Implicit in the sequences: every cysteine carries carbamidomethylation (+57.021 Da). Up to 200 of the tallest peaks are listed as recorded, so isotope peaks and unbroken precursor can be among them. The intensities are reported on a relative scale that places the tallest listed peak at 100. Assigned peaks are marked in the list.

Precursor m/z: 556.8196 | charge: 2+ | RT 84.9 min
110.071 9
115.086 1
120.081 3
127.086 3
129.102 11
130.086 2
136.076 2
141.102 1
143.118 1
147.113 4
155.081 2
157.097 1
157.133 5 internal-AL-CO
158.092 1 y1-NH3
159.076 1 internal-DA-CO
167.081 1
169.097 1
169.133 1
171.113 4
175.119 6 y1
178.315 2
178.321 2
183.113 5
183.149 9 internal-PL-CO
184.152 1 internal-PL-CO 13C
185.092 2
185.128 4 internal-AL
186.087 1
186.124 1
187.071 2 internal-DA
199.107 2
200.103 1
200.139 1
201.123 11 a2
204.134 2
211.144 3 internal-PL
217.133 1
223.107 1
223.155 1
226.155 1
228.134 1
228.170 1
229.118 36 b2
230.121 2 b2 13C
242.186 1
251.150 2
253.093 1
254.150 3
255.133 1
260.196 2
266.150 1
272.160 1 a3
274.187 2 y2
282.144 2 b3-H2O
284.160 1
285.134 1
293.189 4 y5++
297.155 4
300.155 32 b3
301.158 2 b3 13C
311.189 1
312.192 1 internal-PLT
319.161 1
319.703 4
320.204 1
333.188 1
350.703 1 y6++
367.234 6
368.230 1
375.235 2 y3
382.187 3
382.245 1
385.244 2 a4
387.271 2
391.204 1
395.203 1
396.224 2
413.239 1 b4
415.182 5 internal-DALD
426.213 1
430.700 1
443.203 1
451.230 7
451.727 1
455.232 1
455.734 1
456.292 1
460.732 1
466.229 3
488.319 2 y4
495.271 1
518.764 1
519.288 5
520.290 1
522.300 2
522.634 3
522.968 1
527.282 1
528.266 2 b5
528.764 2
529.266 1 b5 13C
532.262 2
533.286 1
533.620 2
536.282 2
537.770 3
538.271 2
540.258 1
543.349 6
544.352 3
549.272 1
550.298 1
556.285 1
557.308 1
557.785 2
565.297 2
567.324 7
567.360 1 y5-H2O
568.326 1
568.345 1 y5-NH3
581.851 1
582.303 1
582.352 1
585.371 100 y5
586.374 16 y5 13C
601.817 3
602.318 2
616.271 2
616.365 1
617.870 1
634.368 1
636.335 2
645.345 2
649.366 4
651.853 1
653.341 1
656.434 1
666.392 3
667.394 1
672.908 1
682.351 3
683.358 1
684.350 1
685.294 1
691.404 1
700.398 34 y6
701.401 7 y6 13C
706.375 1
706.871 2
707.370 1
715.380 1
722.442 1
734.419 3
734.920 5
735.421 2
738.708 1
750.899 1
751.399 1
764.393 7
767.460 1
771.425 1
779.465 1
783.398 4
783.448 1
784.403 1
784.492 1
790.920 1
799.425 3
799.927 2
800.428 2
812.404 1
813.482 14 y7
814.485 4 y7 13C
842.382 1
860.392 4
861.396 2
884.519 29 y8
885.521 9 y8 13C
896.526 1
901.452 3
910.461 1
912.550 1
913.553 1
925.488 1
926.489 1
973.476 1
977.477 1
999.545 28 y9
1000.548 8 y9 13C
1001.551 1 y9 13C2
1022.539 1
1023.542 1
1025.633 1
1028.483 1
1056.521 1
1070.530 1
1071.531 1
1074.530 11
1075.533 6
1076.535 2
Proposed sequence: IDALDPLTVR - 0.99
Molecular formula: C49H85N13O16 | Monoisotopic mass: 1111.6237 Da | Error: +0.8 ppm | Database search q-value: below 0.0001

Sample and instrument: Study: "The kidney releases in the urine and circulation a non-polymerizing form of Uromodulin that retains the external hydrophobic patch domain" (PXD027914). Recorded for this sample: organism: Homo sapiens; method: Orbitrap Fusion Lumos, trypsin digest, EThcD. Proteins were cut into peptides with trypsin. MS2 fragmentation method: HCD.